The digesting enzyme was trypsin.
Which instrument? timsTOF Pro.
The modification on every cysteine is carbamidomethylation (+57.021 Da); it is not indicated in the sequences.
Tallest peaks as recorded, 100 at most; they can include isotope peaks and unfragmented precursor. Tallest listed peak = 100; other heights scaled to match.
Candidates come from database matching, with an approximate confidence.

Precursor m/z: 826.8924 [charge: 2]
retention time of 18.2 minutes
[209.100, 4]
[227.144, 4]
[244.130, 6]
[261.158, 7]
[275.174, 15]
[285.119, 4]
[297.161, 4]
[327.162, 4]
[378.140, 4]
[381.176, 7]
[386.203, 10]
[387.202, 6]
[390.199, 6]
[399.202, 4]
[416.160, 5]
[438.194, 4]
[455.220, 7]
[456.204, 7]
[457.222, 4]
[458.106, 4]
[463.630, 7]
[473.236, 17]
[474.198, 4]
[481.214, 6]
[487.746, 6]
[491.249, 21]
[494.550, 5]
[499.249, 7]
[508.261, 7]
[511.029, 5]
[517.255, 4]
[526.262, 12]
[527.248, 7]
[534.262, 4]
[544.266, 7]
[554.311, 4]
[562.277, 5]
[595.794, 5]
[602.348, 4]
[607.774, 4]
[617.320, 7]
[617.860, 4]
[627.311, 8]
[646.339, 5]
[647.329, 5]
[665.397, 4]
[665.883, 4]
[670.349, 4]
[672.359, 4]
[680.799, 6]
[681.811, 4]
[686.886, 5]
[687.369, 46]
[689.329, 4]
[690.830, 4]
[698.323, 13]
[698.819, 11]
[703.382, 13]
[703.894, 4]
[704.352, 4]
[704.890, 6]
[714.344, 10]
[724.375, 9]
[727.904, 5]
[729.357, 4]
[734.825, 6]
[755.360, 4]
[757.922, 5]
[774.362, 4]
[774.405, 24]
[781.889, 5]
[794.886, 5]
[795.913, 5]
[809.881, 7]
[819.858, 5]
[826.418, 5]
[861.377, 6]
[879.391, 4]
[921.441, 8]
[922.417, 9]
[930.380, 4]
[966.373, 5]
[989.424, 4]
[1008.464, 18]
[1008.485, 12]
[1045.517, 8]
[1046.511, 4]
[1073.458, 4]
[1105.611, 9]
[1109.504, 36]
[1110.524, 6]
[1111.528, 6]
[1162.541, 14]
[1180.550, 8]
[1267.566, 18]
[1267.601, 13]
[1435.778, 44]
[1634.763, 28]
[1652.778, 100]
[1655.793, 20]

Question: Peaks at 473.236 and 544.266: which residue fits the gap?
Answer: Observed difference: 71.030. Matching residue: alanine (A). Residue mass: 71.037.

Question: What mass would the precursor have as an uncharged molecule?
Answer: Using (m/z − 1.00728) × 2, the mass is 1651.770 Da.

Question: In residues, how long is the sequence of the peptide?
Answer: Its length is 16 residues.

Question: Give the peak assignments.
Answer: 244.130: y2-NH3+ | 261.158: y2+ | 386.203: b4+ | 390.199: y3+ | 455.220: b5-H2O+ | 456.204: b5-NH3+ | 473.236: b5+ | 491.249: y4+ | 526.262: b6-H2O+ | 527.248: b6-NH3+ | 544.266: b6+ | 627.311: b7-H2O+ | 670.349: y6-NH3+ | 687.369: y6+ | 689.329: y13-H2O++ | 698.323: y13++ | 698.819: y13++ isotope | 714.344: b8-H2O+ | 774.362: y15-H2O++ | 774.405: y7+ | 861.377: b9-H2O+ | 879.391: b9+ | 921.441: y8+ | 1008.464: y9+ | 1045.517: y10-CH4SO+ | 1046.511: y10-CH4SO+ isotope | 1109.504: y10+ | 1162.541: b12+ | 1180.550: y11+ | 1267.566: y12+ | 1652.778: precursor+

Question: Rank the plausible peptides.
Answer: SGLQSATSM[Oxidation]SPVTENK
How sure: confident

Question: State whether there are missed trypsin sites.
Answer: No missed sites.

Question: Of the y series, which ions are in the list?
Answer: y2, y3, y4, y6, y7, y8, y9, y10, y11, y12 and y13.